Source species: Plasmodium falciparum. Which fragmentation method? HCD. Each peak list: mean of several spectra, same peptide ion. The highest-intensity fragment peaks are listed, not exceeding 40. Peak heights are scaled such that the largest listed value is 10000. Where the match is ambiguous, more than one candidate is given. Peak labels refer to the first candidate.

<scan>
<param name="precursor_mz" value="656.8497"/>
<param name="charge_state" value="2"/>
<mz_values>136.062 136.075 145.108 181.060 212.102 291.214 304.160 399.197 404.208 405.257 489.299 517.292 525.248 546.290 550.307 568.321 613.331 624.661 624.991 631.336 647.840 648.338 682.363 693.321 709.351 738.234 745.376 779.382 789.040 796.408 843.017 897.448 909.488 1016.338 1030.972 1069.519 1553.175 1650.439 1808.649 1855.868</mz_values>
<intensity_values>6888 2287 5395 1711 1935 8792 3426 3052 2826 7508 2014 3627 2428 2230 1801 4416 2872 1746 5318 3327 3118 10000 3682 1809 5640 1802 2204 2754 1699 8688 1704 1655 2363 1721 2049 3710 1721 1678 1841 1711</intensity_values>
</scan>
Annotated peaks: 291.214 (y1 +K[+144.1021]); 405.257 (y2 +N); 568.321 (y3 +Y); 682.363 (y4 +N); 796.408 (y5 +N); 909.488 (y6 +I); 1069.519 (y7 +C[+57.0215]); 404.208 (b2 +[+144.1021]-VC[+57.0215]); 517.292 (b3 +I); 631.336 (b4 +N); 745.376 (b5 +N); 550.307 (y3-H2O); 779.382 (y5-NH3); 489.299 (a3); 647.840 (precursor-H2O 2+); 648.338 (precursor-NH3 2+); 136.075 (immonium Y); 145.108 (whole tag)
Hits:
- [+144.1021]-VC[+57.0215]INNYNK[+144.1021] - very high, 99%
Modified residues: an iTRAQ 4-plex tag on the N-terminus, carbamidomethylation on C2 and an iTRAQ 4-plex tag on K8; Calculated mass: 1311.6849 Da; Explained intensity: 58%; Backbone bonds with an ion: 7 of 7; Residues whose order the peaks leave open: none